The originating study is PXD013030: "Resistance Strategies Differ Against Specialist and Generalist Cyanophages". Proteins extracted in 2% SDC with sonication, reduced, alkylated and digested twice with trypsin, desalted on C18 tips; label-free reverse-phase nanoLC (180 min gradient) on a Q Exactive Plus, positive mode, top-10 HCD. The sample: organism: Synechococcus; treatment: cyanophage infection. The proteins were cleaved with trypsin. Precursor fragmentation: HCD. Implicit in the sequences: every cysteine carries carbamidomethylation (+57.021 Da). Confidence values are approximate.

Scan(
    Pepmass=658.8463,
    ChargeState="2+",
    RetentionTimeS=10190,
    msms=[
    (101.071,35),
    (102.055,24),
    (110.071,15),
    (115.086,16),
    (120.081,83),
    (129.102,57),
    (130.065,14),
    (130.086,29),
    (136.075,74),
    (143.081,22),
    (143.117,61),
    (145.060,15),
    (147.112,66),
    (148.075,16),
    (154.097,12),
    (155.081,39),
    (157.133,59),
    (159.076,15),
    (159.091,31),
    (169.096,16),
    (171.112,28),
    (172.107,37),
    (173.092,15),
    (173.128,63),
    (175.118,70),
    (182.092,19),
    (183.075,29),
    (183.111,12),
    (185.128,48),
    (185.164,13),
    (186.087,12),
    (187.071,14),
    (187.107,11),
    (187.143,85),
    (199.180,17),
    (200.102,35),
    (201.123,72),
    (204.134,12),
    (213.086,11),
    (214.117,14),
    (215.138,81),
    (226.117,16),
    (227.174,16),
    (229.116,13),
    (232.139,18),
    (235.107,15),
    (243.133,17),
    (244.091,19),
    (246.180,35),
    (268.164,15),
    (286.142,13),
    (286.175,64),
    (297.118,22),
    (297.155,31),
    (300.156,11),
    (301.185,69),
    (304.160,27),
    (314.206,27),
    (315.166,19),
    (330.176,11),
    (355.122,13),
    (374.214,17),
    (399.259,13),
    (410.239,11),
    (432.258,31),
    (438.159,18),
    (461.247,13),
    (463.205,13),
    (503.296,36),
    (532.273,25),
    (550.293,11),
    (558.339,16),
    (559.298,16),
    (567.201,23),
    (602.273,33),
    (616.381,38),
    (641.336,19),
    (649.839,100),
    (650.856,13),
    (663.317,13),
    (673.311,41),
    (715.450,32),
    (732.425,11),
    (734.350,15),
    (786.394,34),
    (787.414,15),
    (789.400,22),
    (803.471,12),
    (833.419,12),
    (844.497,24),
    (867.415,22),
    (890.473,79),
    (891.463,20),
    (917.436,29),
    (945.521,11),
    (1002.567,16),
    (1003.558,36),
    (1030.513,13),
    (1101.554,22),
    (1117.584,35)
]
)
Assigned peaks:
147.112,y1+ +K
246.180,y2+ +V
432.258,y3+ +W
503.296,y4+ +A
616.381,y5+ +I
715.450,y6+ +V
844.497,y7+ +E
1002.567,y9+ +GT
1117.584,y10+ +N(+0.98)
559.298,y10++
200.102,b2+ +QA
129.102,y1-H2O+
130.086,y1-NH3+
550.293,y10-H2O++
182.092,b2-H2O+
183.075,b2-NH3+
297.118,b3-H2O+
355.122,b4-NH3+
867.415,b9-H2O+
101.071,a1+
172.107,a2+
649.839,precursor-H2O++
244.091,int(AN(+0.98)G)
102.055,Imm-E
159.091,Imm-W
Sequence: QAN(+0.98)GTEVIAWVK
Assignment confidence: 95%
Lower-ranked matches: none close
Mods: deamidation on N3 | Monoisotopic mass: 1315.6772 Da | Share of listed intensity explained: 29% | Backbone bonds with an ion: 9 of 11 | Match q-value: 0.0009 | Neutral mass: 1315.678 Da | Order not fixed by the main ion series: Q1-A2, G4-T5